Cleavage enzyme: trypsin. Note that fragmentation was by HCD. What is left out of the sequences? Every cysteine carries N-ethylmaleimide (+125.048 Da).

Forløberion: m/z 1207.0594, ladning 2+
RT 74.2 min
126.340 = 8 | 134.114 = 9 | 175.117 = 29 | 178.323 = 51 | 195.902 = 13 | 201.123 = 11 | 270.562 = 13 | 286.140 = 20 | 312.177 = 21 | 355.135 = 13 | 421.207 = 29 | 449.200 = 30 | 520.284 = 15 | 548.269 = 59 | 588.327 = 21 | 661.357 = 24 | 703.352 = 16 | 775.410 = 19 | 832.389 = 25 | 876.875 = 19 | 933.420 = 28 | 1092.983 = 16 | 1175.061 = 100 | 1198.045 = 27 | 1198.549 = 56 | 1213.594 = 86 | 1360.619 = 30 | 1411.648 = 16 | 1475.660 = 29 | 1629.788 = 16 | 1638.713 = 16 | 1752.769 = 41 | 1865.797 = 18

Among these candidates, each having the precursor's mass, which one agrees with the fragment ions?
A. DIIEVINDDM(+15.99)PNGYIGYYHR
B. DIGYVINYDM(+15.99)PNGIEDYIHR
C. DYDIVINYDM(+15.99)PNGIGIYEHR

DIGYVINYDM(+15.99)PNGIEDYIHR, choice B.

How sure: confident, 99%
Assignments: 175.117 -> y1, 201.123 -> a2, 286.140 -> b3, 312.177 -> y2, 421.207 -> a4, 449.200 -> b4, 548.269 -> b5, 588.327 -> y4, 661.357 -> b6, 703.352 -> y5, 775.410 -> b7, 832.389 -> y6, 876.875 -> y14(2+), 933.420 -> y15(2+), 1092.983 -> y18(2+), 1175.061 -> p-CH4SO(2+), 1198.045 -> p-H2O(2+), 1198.549 -> p-NH3(2+), 1213.594 -> y10, 1360.619 -> y11, 1411.648 -> b12, 1475.660 -> y12, 1638.713 -> y13, 1752.769 -> y14